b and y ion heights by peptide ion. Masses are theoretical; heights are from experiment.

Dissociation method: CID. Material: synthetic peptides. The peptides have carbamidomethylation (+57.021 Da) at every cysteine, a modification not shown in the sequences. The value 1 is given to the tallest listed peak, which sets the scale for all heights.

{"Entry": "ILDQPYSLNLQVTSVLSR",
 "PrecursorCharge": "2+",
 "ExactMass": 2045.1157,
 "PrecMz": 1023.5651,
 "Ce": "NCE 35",
 "mz": [342.202, 375.235, 470.261, 474.303, 561.336, 567.314, 615.364, 662.383, 730.377, 761.452, 788.938, 817.409, 852.968, 889.510, 910.481, 930.493, 1002.594, 1044.536, 1116.637, 1157.620, 1229.721, 1285.679, 1316.753, 1384.747, 1479.817, 1485.795, 1572.827, 1576.869, 1671.895, 1704.928, 1784.979, 1819.955, 1872.011],
 "intensity": [0.011, 0.278, 0.100, 0.099, 0.138, 0.024, 0.006, 0.583, 0.052, 0.458, 0.329, 0.067, 0.148, 0.517, 0.056, 0.202, 0.326, 0.096, 0.580, 0.171, 0.222, 0.157, 0.365, 0.229, 0.148, 0.072, 0.041, 1.000, 0.244, 0.009, 0.070, 0.019, 0.023],
 "label": ["b3", "y3", "b4", "y4", "y5", "b5", "y11^2", "y6", "b6", "y7", "y14^2", "b7", "y15^2", "y8", "y16^2", "b8", "y9", "b9", "y10", "b10", "y11", "b11", "y12", "b12", "y13", "b13", "b14", "y14", "b15", "y15", "b16", "y16", "b17"]}

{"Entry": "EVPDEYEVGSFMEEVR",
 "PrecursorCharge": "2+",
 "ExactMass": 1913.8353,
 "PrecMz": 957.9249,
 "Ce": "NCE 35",
 "mz": [274.187, 326.171, 403.230, 441.198, 532.273, 570.241, 663.313, 673.308, 733.304, 737.830, 795.343, 810.381, 862.346, 897.413, 954.435, 961.415, 1018.436, 1053.503, 1105.468, 1182.546, 1252.537, 1345.609, 1383.577, 1474.652, 1512.620, 1589.679, 1641.662, 1686.732, 1740.731, 1785.800],
 "intensity": [0.069, 0.005, 0.173, 0.024, 0.293, 0.066, 0.496, 0.014, 0.622, 0.016, 0.020, 0.532, 0.446, 0.576, 0.073, 0.007, 0.217, 1.000, 0.150, 0.771, 0.155, 0.462, 0.301, 0.105, 0.146, 0.036, 0.052, 0.159, 0.135, 0.001],
 "label": ["y2", "b3", "y3", "b4", "y4", "b5", "y5", "y11^2", "b6", "y12^2", "y13^2", "y6", "b7", "y7", "y8", "b8", "b9", "y9", "b10", "y10", "b11", "y11", "b12", "y12", "b13", "y13", "b14", "y14", "b15", "y15"]}

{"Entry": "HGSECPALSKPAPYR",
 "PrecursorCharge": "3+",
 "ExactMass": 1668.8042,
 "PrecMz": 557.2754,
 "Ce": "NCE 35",
 "mz": [175.119, 195.088, 206.085, 218.121, 282.120, 286.100, 302.166, 334.626, 366.214, 370.145, 409.730, 411.162, 426.687, 435.235, 466.272, 470.203, 501.790, 506.272, 534.251, 550.317, 571.193, 582.777, 603.325, 618.296, 630.332, 668.246, 694.853, 731.420, 738.369, 739.283, 748.354, 766.880, 818.452, 852.367, 931.536, 939.399, 1002.573, 1067.494, 1099.626],
 "intensity": [0.009, 0.037, 0.001, 0.003, 0.011, 0.009, 0.031, 0.056, 0.021, 0.066, 0.012, 0.020, 0.026, 0.044, 0.018, 0.033, 0.007, 0.031, 0.009, 0.030, 0.102, 0.004, 1.000, 0.007, 0.071, 0.003, 0.039, 0.049, 0.187, 0.195, 0.016, 0.456, 0.136, 0.223, 0.030, 0.187, 0.005, 0.021, 0.012],
 "label": ["y1", "b2", "b4^2", "y3^2", "b3", "b5^2", "y5^2", "b6^2", "y6^2", "b7^2", "y7^2", "b4", "b8^2", "y3", "y8^2", "b9^2", "y9^2", "y4", "b10^2", "y10^2", "b5", "b11^2", "y5", "b12^2", "y11^2", "b6", "y12^2", "y6", "y13^2", "b7", "b14^2", "y14^2", "y7", "b8", "y8", "b9", "y9", "b10", "y10"]}

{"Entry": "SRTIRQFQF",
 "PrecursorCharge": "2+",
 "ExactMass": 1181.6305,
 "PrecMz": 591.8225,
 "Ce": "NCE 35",
 "mz": [166.086, 244.140, 294.145, 307.690, 345.188, 363.190, 371.720, 441.213, 445.254, 458.272, 470.256, 509.283, 548.307, 614.373, 725.373, 742.432, 838.457, 889.500, 939.505, 1017.559],
 "intensity": [0.006, 0.124, 0.087, 0.074, 0.043, 0.088, 0.167, 0.038, 0.309, 0.132, 0.022, 1.000, 0.103, 0.099, 0.524, 0.014, 0.122, 0.023, 0.390, 0.015],
 "label": ["y1", "b2", "y2", "b5^2", "b3", "y5^2", "b6^2", "y3", "b7^2", "b4", "y7^2", "b8^2", "y8^2", "b5", "y5", "b6", "y6", "b7", "y7", "b8"]}

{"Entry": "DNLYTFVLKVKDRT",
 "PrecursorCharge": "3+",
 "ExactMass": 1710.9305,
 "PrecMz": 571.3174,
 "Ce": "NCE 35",
 "mz": [196.100, 230.077, 260.148, 276.167, 309.682, 343.161, 373.730, 391.194, 430.272, 479.806, 506.225, 519.289, 547.798, 553.340, 597.332, 603.864, 607.272, 618.357, 661.379, 718.893, 741.938, 746.452, 754.341, 798.959, 853.409, 859.536, 958.604, 966.493, 1094.588, 1105.673, 1193.656, 1206.720, 1321.751],
 "intensity": [0.003, 0.261, 0.003, 0.032, 0.009, 0.115, 0.034, 0.033, 0.032, 0.057, 0.027, 0.031, 0.015, 0.139, 0.003, 0.632, 0.010, 0.036, 0.002, 0.022, 1.000, 0.019, 0.003, 0.019, 0.003, 0.009, 0.004, 0.004, 0.012, 0.001, 0.002, 0.001, 0.001],
 "label": ["y3^2", "b2", "y4^2", "y2", "y5^2", "b3", "y6^2", "y3", "y7^2", "y8^2", "b4", "y4", "b9^2", "y9^2", "b10^2", "y10^2", "b5", "y5", "b11^2", "b12^2", "y12^2", "y6", "b6", "y13^2", "b7", "y7", "y8", "b8", "b9", "y9", "b10", "y10", "b11"]}